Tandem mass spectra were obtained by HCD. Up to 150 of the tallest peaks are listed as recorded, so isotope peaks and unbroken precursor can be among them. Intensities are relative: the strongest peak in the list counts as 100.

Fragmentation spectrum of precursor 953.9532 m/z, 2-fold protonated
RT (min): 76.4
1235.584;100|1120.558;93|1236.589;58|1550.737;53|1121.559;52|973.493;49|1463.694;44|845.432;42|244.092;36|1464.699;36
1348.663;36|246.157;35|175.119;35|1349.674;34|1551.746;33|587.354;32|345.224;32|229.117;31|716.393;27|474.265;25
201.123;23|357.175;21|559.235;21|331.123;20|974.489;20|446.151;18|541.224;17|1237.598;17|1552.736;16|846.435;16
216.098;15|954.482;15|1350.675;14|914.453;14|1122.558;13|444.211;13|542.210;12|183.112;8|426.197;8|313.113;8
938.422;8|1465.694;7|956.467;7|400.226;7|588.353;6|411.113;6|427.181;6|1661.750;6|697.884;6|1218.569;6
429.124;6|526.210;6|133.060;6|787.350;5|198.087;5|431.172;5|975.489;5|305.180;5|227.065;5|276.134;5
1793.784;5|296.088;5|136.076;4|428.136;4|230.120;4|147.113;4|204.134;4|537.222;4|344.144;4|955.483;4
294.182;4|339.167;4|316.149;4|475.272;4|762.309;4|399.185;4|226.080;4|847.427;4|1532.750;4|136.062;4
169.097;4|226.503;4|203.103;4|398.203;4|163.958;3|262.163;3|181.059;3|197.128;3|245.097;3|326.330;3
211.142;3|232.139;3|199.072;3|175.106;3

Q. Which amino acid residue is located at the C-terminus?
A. The residue is arginine (R).

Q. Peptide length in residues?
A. 16 residues.

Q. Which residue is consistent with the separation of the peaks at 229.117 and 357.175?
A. The separation is 128.058, consistent with glutamine (Q) at residue mass 128.059.

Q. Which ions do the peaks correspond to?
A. 175.119: y1 +R | 246.157: y2 +A | 345.224: y3 +V | 474.265: y4 +E | 587.354: y5 +L | 716.393: y6 +E | 845.432: y7 +E | 973.493: y8 +Q | 1120.558: y9 +F | 1235.584: y10 +D | 1348.663: y11 +L | 1463.694: y12 +D | 1550.737: y13 +S | 229.117: b2 +LD | 357.175: b3 +Q | 444.211: b4 +S | 559.235: b5 +D | 787.350: b7 +LD | 1661.750: b14 | 956.467: y8-NH3 | 1218.569: y10-NH3 | 339.167: b3-H2O | 426.197: b4-H2O | 427.181: b4-NH3 | 541.224: b5-H2O | 542.210: b5-NH3 | 201.123: a2 | 198.087: int QS-H2O | 216.098: int QS | 244.092: int DQ | 276.134: int FQ | 313.113: int DQS-H2O | 316.149: int SDL | 331.123: int DQS | 344.144: int DLD | 446.151: int DQSD | 230.120: b2 iso1 | 245.097: int DQ iso1 | 475.272: y4 iso1 | 588.353: y5 iso1 | 846.435: y7 iso1 | 974.489: y8 iso1 | 975.489: y8 iso2 | 1121.559: y9 iso1 | 1122.558: y9 iso2 | 1236.589: y10 iso1 | 1237.598: y10 iso2 | 1349.674: y11 iso1 | 1350.675: y11 iso2 | 1464.699: y12 iso1 | 1465.694: y12 iso2 | 1551.746: y13 iso1 | 1552.736: y13 iso2

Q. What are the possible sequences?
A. LDQSDLDFQEELEVAR
Confidence: very strong
Runners-up: none

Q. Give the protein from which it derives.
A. Ras GTPase-activating-like protein IQGAP2 (IQGAP2, Q13576), residues 791 to 806.